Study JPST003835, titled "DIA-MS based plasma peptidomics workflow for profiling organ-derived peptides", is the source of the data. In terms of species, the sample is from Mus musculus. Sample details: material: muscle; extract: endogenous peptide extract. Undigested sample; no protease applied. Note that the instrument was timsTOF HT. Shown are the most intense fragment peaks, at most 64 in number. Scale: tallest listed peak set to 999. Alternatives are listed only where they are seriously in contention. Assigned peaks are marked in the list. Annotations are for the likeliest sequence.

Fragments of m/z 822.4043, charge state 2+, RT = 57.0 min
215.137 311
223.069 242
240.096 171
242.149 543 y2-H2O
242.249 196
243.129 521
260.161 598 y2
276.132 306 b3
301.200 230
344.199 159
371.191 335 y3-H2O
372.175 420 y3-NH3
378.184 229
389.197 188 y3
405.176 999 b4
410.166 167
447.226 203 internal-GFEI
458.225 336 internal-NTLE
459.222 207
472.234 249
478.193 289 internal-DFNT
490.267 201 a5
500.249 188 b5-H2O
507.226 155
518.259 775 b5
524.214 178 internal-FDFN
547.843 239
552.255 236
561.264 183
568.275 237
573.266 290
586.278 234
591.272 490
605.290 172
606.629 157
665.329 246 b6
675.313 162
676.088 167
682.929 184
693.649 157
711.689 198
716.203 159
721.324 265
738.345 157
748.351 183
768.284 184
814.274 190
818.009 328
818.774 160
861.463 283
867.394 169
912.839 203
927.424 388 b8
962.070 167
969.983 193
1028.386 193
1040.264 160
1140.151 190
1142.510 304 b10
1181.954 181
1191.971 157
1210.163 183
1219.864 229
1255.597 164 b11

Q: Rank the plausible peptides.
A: AGFEIFDFNTLEQL - near certain, 99%

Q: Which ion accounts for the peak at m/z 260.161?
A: Assignment for m/z 260.161: y2, i.e. the last 2 residues (QL), charge 1+.

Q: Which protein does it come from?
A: Myosin-4 (Myh4, Q5SX39), residues 466 to 479.